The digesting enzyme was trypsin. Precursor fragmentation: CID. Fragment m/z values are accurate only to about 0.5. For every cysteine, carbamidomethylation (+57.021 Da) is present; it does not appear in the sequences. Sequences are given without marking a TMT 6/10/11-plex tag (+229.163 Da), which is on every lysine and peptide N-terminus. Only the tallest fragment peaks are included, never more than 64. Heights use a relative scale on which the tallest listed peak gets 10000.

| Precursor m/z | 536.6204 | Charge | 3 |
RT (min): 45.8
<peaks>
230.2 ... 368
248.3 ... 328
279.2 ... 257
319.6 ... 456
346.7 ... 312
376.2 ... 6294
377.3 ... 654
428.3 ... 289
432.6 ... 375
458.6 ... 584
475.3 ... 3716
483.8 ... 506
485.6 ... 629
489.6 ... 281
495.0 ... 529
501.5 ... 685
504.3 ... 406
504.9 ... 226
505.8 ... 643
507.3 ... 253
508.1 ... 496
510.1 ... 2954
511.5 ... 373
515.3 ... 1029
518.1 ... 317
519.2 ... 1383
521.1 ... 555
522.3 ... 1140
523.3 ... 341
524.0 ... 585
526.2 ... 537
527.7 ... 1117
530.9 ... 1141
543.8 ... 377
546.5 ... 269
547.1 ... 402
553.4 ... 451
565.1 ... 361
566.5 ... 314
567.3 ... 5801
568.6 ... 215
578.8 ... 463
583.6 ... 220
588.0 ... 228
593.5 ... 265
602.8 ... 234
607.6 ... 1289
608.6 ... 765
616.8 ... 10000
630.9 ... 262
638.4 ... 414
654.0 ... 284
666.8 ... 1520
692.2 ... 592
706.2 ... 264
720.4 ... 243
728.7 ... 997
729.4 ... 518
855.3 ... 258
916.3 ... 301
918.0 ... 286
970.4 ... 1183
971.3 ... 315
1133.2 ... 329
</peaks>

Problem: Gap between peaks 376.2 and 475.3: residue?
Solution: They sit 99.1 apart, and that matches valine (V) (residue mass 99.1).

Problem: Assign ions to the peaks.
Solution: y1 +K = 376.2, y2 +V = 475.3, y3 +Y = 638.4, y5 +YD = 916.3, b4 = 692.2, b4^2+ = 346.7, b5 +Y = 855.3, b6 +D = 970.4, b7^2+ +Y = 567.3, b8^2+ +V = 616.8, b8-H2O^2+ = 607.6, prec-H2O^3+ = 530.9, b6 isotope = 971.3

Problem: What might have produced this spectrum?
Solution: NQGYYDYVK (confident)

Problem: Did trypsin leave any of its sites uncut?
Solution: No.